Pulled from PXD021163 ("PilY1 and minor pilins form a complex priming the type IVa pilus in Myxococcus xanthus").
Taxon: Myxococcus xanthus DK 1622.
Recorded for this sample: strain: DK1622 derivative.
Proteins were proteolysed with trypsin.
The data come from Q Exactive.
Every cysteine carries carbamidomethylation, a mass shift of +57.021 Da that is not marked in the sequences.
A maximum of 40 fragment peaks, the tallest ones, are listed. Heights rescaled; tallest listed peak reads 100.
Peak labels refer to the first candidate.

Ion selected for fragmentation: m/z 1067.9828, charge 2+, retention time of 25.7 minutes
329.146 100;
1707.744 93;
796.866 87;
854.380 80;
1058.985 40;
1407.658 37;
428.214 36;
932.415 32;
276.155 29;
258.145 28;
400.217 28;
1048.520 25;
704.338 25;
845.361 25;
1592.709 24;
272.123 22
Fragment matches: b4 (329.146), y16 (1707.744), y15++ (796.866), y16++ (854.380), prec-H2O++ (1058.985), y12 (1407.658), b5 (428.214), y18++ (932.415), y2 (276.155), y2-H2O (258.145), a5 (400.217), y9 (1048.520), y6 (704.338), y16-H2O++ (845.361), y15 (1592.709), b3 (272.123)
Match: GDVGVDGGATEETKDEAEVEK (good)
Modified residues: none
Formula: C86H139N23O40
Calculated monoisotopic mass: 2133.9550 Da
Precursor mass error: -1.8 ppm
Bond coverage: 8 of 20
Source protein: Uncharacterized protein (MXAN_3132, Q1D7N8)
Position in protein: 16-36